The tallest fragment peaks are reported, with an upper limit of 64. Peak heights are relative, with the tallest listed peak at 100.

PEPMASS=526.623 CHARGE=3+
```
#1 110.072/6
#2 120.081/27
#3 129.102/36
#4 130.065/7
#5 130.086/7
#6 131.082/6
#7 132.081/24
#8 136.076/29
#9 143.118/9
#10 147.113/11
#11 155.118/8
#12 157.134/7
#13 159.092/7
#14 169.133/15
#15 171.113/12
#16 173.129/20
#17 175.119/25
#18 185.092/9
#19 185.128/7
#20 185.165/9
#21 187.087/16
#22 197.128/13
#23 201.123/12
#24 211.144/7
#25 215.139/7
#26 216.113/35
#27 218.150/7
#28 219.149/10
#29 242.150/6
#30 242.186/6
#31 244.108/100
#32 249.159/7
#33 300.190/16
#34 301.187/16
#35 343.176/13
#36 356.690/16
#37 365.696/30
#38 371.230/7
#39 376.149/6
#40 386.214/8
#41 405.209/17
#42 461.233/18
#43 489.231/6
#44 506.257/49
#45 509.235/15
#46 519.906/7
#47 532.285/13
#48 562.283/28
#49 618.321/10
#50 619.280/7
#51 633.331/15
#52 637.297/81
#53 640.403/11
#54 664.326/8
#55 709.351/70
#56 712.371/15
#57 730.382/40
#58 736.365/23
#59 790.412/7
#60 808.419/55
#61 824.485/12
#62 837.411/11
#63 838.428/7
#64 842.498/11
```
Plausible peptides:
1) LKEIGVTTVMTTER	99%
Calculated mass: 1576.8494 Da; Matched intensity: 23%; Backbone bonds with an ion: 9 of 13; Stretches of unproven order: L1-K2, I4-V6, T12-E13
Labelled peaks:
ion	m/z
y5	637.30
y4	506.26
y1	175.12
y6	736.37
y3	405.21
b8-18	824.49
b8	842.50
b6	640.40
y7	837.41
y5-18	619.28
b3	371.23
y4-17	489.23
b2	242.19

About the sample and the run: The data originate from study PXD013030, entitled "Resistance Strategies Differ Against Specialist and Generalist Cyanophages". Conditions of this sample: organism: Synechococcus; treatment: uninfected. The enzyme used for digestion was trypsin. Acquisition details: instrument Q Exactive, fragmentation HCD.